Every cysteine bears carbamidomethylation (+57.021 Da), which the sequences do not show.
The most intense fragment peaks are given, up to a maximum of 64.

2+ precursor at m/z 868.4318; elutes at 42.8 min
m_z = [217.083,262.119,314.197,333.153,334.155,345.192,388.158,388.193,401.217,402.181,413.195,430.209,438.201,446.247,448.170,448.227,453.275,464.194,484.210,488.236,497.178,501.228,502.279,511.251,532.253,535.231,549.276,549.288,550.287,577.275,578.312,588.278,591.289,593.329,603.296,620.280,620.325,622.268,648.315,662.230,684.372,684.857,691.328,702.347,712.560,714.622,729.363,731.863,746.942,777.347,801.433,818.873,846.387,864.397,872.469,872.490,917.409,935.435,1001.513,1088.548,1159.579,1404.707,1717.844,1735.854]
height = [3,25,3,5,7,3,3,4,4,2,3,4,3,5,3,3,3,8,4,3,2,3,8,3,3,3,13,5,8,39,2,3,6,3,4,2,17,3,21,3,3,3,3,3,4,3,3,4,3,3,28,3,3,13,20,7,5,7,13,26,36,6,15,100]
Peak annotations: y5 = 591.29, y7 +PI = 801.43, y8 +A = 872.47, y9 +E = 1001.51, y10 +S = 1088.55, y11 +A = 1159.58, y13++ +ML = 702.35, b3 +FGG = 262.12, b4 +A = 333.15, b5 +M = 464.19, b6 +L = 577.28, b7 +A = 648.32, b9 +SE = 864.40, b10 +A = 935.44, y14-NH3++ = 729.36, b9-H2O = 846.39, b10-H2O = 917.41, a6 = 549.29, a7 = 620.33, precursor = 1735.85, internal-SE = 217.08
Possible identities:
1) FGGAMLASEAPIELSDK, possible
2) FGGAMLASEAPIEISDK, possible
I/L variants: identical fragment masses.
Measured neutral mass: 1734.849 Da

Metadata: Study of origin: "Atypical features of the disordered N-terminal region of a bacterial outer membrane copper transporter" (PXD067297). In terms of species, the sample is from Caulobacter vibrioides NA1000. Proteolysis was carried out with trypsin. Data acquired on timsTOF Pro.